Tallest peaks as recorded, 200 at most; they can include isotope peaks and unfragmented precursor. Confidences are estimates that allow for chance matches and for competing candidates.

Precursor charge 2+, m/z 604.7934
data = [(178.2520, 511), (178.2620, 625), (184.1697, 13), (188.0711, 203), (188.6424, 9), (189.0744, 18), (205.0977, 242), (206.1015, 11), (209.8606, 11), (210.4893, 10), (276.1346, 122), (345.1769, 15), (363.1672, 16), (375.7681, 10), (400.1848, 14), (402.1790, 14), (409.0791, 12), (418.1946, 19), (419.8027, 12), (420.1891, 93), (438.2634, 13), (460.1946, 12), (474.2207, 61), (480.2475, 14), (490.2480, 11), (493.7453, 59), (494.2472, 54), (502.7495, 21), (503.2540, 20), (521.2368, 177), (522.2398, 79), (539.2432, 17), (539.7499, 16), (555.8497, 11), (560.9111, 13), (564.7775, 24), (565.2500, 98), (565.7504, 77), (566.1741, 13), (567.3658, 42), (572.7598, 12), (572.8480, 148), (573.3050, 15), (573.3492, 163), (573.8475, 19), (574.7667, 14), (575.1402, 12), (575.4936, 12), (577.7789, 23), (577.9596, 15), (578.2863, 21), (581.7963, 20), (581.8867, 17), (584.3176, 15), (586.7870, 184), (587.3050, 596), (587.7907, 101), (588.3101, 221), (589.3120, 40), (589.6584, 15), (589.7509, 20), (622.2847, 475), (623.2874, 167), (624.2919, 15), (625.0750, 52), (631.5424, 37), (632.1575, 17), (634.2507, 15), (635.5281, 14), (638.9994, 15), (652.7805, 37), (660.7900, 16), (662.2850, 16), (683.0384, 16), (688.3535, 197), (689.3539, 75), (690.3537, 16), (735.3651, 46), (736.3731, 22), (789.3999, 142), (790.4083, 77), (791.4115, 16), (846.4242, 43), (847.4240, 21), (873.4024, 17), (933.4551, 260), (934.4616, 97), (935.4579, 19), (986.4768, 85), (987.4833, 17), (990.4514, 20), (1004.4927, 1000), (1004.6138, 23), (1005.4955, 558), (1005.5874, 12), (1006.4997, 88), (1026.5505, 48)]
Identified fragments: y1 +W = 205.0977, y2 +A = 276.1346, y3 +S = 363.1672, y4 +G = 420.1891, y5 +T = 521.2368, y6 +T = 622.2847, y7 +I = 735.3651, b3 +KSE = 345.1769, b4 +E = 474.2207, b5 +I = 587.3050, b6 +T = 688.3535, b7 +T = 789.3999, b8 +G = 846.4242, b9 +S = 933.4551, b10 +A = 1004.4927, b10^2+ = 502.7495, y4-H2O = 402.1790, b10-H2O = 986.4768, b10-H2O^2+ = 493.7453, y1 isotope = 206.1015, b10-H2O^2+ isotope = 494.2472, b10^2+ isotope = 503.2540, y5 isotope = 522.2398, b5 isotope = 588.3101, b5 2nd isotope = 589.3120, y6 isotope = 623.2874, y6 2nd isotope = 624.2919, b6 isotope = 689.3539, b6 2nd isotope = 690.3537, y7 isotope = 736.3731, b7 isotope = 790.4083, b7 2nd isotope = 791.4115, b8 isotope = 847.4240, b9 isotope = 934.4616, b9 2nd isotope = 935.4579, b10-H2O isotope = 987.4833, b10 isotope = 1005.4955, b10 2nd isotope = 1006.4997
Candidate peptides: {"KSEEITTGSAW": "99%"}
Formula: C52H81N13O20; Error: +0.1 ppm; Explained intensity: 64%; Cleavages seen: 8 of 10; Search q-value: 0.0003; Organism: Homo sapiens; Residues whose order the peaks leave open: K1-E3

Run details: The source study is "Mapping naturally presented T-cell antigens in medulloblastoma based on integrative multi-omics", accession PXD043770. The material is from Homo sapiens. Sample details: material: brain tumor tissue; clinical group: medulloblastoma; extract: HLA class I immunoprecipitation (W6/32). No protease step here; the peptides were measured undigested. Spectra from Orbitrap Fusion Lumos, fragmentation method CID.